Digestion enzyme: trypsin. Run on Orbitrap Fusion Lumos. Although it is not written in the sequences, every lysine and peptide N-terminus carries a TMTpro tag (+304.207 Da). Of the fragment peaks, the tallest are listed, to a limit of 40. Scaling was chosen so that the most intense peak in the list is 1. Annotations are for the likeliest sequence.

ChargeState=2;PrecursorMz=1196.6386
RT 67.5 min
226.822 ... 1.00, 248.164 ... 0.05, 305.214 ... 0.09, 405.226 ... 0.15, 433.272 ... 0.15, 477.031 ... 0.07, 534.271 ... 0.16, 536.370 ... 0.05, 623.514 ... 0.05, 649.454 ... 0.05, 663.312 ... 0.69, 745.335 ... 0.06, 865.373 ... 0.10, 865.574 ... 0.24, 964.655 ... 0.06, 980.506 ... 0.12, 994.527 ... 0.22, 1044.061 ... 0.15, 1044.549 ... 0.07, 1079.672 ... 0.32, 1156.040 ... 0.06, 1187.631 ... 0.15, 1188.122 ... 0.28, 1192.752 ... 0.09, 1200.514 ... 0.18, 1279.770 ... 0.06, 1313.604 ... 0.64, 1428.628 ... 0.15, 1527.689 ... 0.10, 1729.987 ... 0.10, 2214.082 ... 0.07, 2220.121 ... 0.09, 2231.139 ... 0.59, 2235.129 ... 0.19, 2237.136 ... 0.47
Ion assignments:
y_3 405.226
y_4 534.271
y_5 663.312
y_7 865.373
y_10 1200.514
y_11 1313.604
y_12 1428.628
y_13 1527.689
y_14^2 980.506
b_1 433.272
b_2 865.574
b_4 1079.672
b_5 1192.752
b_12^2 994.527
b_13^2 1044.061
precursor-H2O^2 1187.631
precursor-NH3^2 1188.122
tag ion 305.214
Sequence: QKVDLSTFSDEEVMR
Conf.: 99%
Next best: none in contention
Mods: only the fixed ones; Molecular formula: C91[13C]14H172N22[15N]4O34S; Calculated mass: 2391.2601 Da; Explained intensity: 56%; Backbone bonds with an ion: 10 of 14; Neutral mass: 2391.263 Da; Order not fixed by the main ion series: S6-F8, S9-D10, M14-R15